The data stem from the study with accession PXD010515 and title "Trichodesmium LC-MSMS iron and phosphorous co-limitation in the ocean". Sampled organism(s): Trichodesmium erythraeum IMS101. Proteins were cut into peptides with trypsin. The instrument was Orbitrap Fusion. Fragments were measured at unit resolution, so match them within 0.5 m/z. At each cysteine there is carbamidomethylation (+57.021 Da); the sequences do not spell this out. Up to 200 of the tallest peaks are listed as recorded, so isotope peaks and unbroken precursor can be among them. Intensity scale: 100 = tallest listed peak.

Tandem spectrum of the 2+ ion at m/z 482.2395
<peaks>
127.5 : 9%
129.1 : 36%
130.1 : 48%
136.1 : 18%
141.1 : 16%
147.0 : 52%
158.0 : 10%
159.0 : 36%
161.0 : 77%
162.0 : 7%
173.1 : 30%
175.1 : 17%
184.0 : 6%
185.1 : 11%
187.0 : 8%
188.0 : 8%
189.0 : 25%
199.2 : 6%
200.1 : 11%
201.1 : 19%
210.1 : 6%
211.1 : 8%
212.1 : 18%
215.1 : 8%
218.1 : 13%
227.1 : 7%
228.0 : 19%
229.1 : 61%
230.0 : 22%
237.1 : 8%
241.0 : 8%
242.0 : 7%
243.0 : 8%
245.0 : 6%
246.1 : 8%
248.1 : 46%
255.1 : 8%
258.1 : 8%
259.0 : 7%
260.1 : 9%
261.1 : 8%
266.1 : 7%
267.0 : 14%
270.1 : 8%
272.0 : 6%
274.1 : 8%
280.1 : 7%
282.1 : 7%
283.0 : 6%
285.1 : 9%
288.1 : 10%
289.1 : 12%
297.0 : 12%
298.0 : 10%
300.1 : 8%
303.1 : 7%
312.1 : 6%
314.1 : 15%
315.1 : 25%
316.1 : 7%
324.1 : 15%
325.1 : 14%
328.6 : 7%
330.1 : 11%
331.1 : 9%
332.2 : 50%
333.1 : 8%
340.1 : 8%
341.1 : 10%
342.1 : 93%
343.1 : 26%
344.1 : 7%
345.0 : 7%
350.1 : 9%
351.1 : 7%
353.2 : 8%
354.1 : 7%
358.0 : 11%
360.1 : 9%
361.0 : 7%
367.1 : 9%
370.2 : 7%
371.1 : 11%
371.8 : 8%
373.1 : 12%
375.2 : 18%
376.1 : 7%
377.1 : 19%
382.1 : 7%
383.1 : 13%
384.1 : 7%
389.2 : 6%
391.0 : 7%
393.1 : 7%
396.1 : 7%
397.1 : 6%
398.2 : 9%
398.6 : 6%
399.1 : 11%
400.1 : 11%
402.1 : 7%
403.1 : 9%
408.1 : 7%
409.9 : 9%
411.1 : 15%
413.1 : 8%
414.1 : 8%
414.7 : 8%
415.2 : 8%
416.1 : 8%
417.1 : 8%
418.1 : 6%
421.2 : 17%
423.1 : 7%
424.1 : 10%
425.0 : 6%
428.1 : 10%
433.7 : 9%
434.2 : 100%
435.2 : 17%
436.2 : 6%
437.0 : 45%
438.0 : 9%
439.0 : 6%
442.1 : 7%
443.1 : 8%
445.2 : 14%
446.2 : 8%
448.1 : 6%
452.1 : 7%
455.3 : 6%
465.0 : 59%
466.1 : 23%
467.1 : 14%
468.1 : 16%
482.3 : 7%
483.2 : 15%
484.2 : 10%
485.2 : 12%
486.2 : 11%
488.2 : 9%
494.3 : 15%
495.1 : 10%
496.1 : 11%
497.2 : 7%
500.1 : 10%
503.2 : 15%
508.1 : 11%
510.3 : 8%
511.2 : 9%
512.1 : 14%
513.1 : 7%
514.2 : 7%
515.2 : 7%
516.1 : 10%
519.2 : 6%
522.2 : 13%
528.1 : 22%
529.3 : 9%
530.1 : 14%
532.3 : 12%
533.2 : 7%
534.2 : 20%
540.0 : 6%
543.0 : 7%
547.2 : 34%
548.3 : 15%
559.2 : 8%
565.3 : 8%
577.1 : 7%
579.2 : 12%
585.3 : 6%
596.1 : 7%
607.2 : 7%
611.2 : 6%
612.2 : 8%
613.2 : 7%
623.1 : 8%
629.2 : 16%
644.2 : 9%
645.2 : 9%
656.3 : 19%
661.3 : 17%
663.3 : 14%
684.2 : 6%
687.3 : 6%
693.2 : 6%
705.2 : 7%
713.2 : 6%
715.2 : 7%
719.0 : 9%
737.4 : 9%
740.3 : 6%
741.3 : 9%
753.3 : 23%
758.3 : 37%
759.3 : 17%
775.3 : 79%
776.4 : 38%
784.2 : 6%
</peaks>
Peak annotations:
y1-H2O	129.1
y1	147.0
Imm-W	159.0
a2	161.0
b2	189.0
y2	248.1
b3	303.1
b4-H2O	399.1
b4-NH3	400.1
y3	434.2
y3 isotope	435.2
b5-H2O	512.1
b5	530.1
y4	547.2
y4 isotope	548.3
y5	661.3
y6	775.3
y6 isotope	776.4
Top candidate: GMNNLWTK
Assignment confidence: 99%
Modified residues: none; Elemental formula: C42H66N12O12S; Bonds covered: 6 of 7; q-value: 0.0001; Species: Trichodesmium erythraeum; Neutral mass: 962.464 Da; Order not fixed by the main ion series: G1-M2